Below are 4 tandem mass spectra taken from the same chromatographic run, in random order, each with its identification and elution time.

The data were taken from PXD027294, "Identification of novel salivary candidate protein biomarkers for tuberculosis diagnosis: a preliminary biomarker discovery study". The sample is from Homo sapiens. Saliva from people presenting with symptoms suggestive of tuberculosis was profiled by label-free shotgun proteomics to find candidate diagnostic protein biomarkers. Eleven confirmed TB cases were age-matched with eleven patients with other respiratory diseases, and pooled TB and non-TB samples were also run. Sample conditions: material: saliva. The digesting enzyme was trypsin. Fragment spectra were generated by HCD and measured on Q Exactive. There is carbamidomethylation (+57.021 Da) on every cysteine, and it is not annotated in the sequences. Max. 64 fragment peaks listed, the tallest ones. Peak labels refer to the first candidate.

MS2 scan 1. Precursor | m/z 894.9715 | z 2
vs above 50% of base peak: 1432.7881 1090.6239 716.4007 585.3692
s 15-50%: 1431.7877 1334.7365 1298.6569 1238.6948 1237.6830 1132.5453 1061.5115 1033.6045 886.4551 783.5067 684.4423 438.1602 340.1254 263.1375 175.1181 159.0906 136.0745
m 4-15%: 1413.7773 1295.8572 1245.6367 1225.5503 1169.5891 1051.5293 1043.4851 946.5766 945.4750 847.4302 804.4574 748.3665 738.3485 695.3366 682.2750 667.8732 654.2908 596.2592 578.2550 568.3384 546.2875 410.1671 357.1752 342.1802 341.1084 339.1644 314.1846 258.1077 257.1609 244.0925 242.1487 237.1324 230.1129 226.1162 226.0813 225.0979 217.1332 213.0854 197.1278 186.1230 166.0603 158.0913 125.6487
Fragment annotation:
y1: 175.1181
y5: 585.3692
y6: 684.4423
y7: 783.5067
y8: 946.5766
y9: 1033.6045
y10: 1090.6239
y11: 1237.6830
y12: 1334.7365
y12^2: 667.8732
y13: 1431.7877
y13^2: 716.4007
y1-NH3: 158.0913
y2-NH3: 257.1609
y5-NH3: 568.3384
y13-H2O: 1413.7773
b2-H2O: 225.0979
b2-NH3: 226.0813
b3-H2O: 340.1254
b3-NH3: 341.1084
b4-NH3: 438.1602
b6-NH3: 682.2750
parent-NH3^2: 886.4551
VP internal: 197.1278
DP internal: 213.0854
YV internal: 263.1375
PPF internal: 342.1802
immonium Y: 136.0745
y11 M+1: 1238.6948
y13 M+1: 1432.7881
Assignment: QNDPPFGSYVVPITVR (confident, 99%)
Eluted at 70.0 min

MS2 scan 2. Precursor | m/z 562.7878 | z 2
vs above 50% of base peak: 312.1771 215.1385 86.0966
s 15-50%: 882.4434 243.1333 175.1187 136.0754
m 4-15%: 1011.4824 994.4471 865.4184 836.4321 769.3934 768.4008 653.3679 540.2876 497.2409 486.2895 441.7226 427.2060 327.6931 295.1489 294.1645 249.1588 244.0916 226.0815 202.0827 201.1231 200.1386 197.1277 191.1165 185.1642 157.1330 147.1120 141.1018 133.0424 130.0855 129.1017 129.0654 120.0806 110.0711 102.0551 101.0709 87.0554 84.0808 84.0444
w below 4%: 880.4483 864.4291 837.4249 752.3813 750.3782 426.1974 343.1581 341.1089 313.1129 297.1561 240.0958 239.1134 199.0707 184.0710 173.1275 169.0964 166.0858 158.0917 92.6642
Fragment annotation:
y1: 175.1187
y2: 312.1771
y3: 427.2060
y4: 540.2876
y5: 653.3679
y6: 768.4008
y7: 882.4434
y7^2: 441.7226
y8: 1011.4824
b2: 243.1333
y1-NH3: 158.0917
y2-H2O: 294.1645
y2-NH3: 295.1489
y6-H2O: 750.3782
y7-H2O: 864.4291
y7-NH3: 865.4184
y8-NH3: 994.4471
y8-H2O^2: 497.2409
a2: 215.1385
EN-H2O internal: 226.0815
EN internal: 244.0916
NS(fo)L internal: 343.1581
immonium E-H2O: 84.0444
immonium L/I: 86.0966
immonium N: 87.0554
immonium E: 102.0551
immonium H: 110.0711
Assignment: LENS(fo)LLDHR (fairly confident, 90%)
Eluted at 28.9 min

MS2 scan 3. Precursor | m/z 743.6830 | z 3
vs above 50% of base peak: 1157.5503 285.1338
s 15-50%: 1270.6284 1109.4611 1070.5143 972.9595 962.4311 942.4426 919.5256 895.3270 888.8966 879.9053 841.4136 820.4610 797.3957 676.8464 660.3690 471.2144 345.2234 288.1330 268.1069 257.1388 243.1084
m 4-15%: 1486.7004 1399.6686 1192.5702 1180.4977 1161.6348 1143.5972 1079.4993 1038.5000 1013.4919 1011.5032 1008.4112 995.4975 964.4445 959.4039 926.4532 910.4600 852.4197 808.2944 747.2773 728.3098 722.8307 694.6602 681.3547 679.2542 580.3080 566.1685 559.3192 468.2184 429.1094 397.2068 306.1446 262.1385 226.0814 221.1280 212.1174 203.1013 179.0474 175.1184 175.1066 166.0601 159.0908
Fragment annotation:
y1: 175.1184
y3: 345.2234
y5: 559.3192
y6: 660.3690
y8: 926.4532
y9: 1013.4919
y10: 1070.5143
y11: 1157.5503
y12: 1270.6284
y13: 1399.6686
y14: 1486.7004
y18^2: 879.9053
y19^2: 972.9595
y20^3: 694.6602
b2: 285.1338
b3: 471.2144
b9: 959.4039
y9-H2O: 995.4975
y19-NH3^2: 964.4445
b19-H2O^2: 962.4311
a2: 257.1388
immonium W: 159.0908
Assignment: FHWGGASSEISGSEHTVDGIR (confident, 99%)
Eluted at 49.0 min

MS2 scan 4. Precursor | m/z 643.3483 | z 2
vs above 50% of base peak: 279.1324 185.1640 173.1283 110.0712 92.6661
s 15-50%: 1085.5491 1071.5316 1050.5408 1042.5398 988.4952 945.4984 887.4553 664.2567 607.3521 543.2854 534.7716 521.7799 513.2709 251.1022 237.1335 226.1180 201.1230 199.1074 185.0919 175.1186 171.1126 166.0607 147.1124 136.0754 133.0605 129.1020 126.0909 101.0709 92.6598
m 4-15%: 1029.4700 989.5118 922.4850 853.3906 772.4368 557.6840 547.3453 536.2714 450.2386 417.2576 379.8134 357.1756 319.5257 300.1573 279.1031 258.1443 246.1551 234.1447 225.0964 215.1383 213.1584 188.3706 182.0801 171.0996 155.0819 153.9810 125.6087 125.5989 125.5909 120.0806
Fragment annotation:
y1: 175.1186
y2: 246.1551
y3: 417.2576
y6: 772.4368
y7: 887.4553
y9: 1085.5491
y9^2: 543.2854
b2: 201.1230
y9-NH3^2: 534.7716
a2: 173.1283
immonium Q: 101.0709
Assignment: SIPTDNQIK(carb)AR (fairly confident, 90%)
Eluted at 27.7 min